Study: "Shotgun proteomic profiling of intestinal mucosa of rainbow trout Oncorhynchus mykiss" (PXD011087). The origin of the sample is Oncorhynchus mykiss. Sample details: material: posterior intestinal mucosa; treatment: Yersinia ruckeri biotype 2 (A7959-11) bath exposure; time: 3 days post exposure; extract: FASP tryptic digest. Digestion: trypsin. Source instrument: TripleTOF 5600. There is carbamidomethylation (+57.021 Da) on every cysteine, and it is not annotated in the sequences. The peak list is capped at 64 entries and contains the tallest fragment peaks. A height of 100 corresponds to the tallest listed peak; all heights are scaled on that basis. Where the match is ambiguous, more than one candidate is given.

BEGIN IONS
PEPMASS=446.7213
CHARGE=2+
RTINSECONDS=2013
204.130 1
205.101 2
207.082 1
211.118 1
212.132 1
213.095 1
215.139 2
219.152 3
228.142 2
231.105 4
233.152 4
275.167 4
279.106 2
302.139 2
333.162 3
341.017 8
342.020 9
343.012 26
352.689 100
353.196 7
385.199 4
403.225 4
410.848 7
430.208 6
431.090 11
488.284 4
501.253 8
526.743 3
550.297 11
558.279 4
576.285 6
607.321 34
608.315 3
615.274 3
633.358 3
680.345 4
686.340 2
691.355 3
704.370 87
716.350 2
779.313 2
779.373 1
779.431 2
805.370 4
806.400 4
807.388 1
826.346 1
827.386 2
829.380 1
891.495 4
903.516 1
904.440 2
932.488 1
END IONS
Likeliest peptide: GMPGFQAGK
Match confidence: high, 99%
PTMs: none; Formula: C39H61N11O11S; Monoisotopic mass: 891.4273 Da; Bonds covered: 6 of 8; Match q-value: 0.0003; Residues the ladder does not order: G1-M2, G8-K9
Interpreted peaks: 204.130 = y2 | 275.167 = y3 | 352.689 = y7^2+ | 403.225 = y4 | 430.208 = PGFQ internal | 550.297 = y5 | 607.321 = y6 | 704.370 = y7